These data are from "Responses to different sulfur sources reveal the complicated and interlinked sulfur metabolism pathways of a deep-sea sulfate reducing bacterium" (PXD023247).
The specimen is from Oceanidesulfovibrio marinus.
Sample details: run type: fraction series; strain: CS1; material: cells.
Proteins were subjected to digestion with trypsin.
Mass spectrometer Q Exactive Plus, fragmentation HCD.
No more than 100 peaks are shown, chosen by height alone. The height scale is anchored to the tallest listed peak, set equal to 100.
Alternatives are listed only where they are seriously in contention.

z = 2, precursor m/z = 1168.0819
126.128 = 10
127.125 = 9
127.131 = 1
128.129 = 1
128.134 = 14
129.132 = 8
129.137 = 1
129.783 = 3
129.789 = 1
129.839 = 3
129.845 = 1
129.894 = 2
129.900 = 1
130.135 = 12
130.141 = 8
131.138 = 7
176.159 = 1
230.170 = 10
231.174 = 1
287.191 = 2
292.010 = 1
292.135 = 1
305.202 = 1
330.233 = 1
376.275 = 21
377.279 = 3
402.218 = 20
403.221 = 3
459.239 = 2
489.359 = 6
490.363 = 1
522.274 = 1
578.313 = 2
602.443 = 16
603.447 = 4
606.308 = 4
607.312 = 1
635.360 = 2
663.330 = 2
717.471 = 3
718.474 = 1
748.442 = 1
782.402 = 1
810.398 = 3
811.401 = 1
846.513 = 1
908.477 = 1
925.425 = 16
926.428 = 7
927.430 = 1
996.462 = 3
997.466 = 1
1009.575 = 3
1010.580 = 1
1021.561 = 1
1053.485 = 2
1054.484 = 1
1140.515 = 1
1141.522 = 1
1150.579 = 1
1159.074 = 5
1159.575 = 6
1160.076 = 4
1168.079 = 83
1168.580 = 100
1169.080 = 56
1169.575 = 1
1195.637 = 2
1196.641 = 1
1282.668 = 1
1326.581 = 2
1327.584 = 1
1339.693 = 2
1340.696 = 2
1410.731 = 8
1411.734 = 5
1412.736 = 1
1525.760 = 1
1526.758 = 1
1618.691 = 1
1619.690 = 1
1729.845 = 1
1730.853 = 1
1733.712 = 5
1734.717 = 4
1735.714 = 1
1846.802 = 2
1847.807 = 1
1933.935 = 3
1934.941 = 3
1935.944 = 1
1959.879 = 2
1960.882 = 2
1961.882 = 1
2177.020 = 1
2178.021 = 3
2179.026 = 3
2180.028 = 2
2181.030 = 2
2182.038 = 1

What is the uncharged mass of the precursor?
Computed: 2334.149 Da. Method: (m/z − 1.00728) × 2.

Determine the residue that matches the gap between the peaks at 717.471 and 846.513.
Here the gap is 129.042, a match for glutamate (E) with its residue mass of 129.043.

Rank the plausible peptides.
* [TMT6plex]-GDGFGFN[Deamidated]AGSGEYEDLIK[TMT6plex] 99%

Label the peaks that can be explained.
126.128 reporter, 127.125 reporter, 127.131 reporter, 128.129 reporter, 128.134 reporter, 129.132 reporter, 129.137 reporter, 130.135 reporter, 130.141 reporter, 131.138 reporter, 230.170 intact tag, 231.174 intact tag 13C, 287.191 b1, 376.275 y1, 377.279 y1 13C, 402.218 b2, 403.221 b2 13C, 459.239 b3, 489.359 y2, 490.363 y2 13C, 578.313 a4, 602.443 y3, 603.447 y3 13C, 606.308 b4, 607.312 b4 13C, 663.330 b5, 717.471 y4, 718.474 y4 13C, 782.402 a6, 810.398 b6, 811.401 b6 13C, 846.513 y5, 925.425 b7, 926.428 b7 13C, 927.430 b7 13C2, 996.462 b8, 997.466 b8 13C, 1009.575 y6, 1010.580 y6 13C, 1053.485 b9, 1054.484 b9 13C, 1140.515 b10, 1141.522 b10 13C, 1159.074 prec-H2O 2+, 1159.575 prec-H2O 2+ 13C, 1160.076 prec-H2O 2+ 13C2, 1168.079 prec 2+, 1168.580 prec 2+ 13C, 1169.080 prec 2+ 13C2, 1169.575 prec 2+ 13C3, 1195.637 y8, 1196.641 y8 13C, 1282.668 y9, 1326.581 b12, 1327.584 b12 13C, 1339.693 y10, 1340.696 y10 13C, 1410.731 y11, 1411.734 y11 13C, 1412.736 y11 13C2, 1525.760 y12, 1526.758 y12 13C, 1618.691 b14, 1619.690 b14 13C, 1729.845 y14, 1730.853 y14 13C, 1733.712 b15, 1734.717 b15 13C, 1735.714 b15 13C2, 1846.802 b16, 1847.807 b16 13C, 1933.935 y16, 1934.941 y16 13C, 1935.944 y16 13C2, 1959.879 b17, 1960.882 b17 13C, 1961.882 b17 13C2

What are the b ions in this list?
b1, b2, b3, b4, b5, b6, b7, b8, b9, b10, b12, b14, b15, b16 and b17.

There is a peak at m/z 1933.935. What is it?
m/z 1933.935 corresponds to y16, i.e. the last 16 residues (GFGFNAGSGEYEDLIK), charge 1+.

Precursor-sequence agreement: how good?
The theoretical m/z is 1168.0784, which gives an error of +3.0 ppm.